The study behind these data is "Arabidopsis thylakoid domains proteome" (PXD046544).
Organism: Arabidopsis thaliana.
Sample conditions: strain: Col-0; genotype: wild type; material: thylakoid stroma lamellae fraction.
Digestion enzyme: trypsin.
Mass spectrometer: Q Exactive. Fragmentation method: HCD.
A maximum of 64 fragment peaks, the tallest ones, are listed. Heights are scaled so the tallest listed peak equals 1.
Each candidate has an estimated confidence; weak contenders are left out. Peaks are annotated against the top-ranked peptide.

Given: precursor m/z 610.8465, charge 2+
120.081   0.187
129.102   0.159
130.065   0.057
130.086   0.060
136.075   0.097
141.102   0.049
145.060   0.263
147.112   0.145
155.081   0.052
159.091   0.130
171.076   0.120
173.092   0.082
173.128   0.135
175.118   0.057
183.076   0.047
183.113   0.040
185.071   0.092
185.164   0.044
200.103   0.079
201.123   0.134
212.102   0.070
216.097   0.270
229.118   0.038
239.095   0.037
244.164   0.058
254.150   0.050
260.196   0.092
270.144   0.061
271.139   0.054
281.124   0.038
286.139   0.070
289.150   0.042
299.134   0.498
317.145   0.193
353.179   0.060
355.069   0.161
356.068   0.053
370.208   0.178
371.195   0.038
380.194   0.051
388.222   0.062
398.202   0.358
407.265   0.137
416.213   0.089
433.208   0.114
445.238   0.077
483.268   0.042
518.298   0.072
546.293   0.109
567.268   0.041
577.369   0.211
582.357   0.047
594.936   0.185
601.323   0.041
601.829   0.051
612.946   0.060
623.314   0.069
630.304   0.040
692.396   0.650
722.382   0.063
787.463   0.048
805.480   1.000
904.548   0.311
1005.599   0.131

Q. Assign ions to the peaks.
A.
imm F 120.08
y1-H2O+ 129.10
y1-NH3+ 130.09
b2+ 145.06
y1+ 147.11
internal AT-H2O 155.08
internal AT 173.09
internal TV-CO 173.13
internal TV-H2O 183.11
internal TV 201.12
b3+ 216.10
internal IN[Deamidated] 229.12
y2+ 260.20
internal IN[Deamidated]G 286.14
a4+ 289.15
b4-H2O+ 299.13
b4+ 317.15
b5-H2O+ 398.20
y3+ 407.27
b5+ 416.21
internal N[Deamidated]GLF 433.21
y5+ 577.37
y6+ 692.40
y7+ 805.48
y8+ 904.55
y9+ 1005.60

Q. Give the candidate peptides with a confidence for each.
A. SGATVIN[Deamidated]GLFLK (prob. 99%)